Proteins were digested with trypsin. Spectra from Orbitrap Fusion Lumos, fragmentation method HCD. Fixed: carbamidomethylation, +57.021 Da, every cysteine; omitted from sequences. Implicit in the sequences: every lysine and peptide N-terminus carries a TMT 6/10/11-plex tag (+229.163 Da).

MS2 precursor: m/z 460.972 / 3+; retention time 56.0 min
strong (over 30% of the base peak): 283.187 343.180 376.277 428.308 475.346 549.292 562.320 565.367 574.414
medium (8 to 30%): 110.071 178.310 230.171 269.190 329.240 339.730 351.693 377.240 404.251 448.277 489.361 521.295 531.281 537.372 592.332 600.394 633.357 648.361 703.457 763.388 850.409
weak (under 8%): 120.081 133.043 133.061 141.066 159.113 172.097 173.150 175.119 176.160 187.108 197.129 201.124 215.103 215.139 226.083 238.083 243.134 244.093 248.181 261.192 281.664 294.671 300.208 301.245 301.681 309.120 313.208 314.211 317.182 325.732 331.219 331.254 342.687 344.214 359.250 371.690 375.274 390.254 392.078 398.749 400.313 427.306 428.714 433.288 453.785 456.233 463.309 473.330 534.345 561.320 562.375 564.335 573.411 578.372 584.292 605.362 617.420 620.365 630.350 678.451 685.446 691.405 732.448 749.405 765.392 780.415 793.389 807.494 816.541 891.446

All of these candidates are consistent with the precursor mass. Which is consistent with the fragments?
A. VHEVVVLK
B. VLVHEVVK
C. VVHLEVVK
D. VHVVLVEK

Answer C: VVHLEVVK. Matches (b and y ions) = 3 for A, 10 for B, 14 for C and 5 for D.

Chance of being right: 99%
Annotated peaks: 110.071 H immonium, 215.139 internal-LE-CO, 230.171 intact tag, 243.134 internal-LE, 283.187 b(3)++, 301.245 a(1), 329.240 b(1), 339.730 b(4)++, 359.250 y(1)-NH3, 376.277 y(1), 400.313 a(2), 404.251 b(5)++, 428.308 b(2), 453.785 b(6)++, 475.346 y(2), 537.372 a(3), 565.367 b(3), 574.414 y(3), 678.451 b(4), 685.446 y(4)-H2O, 703.457 y(4), 807.494 b(5), 816.541 y(5)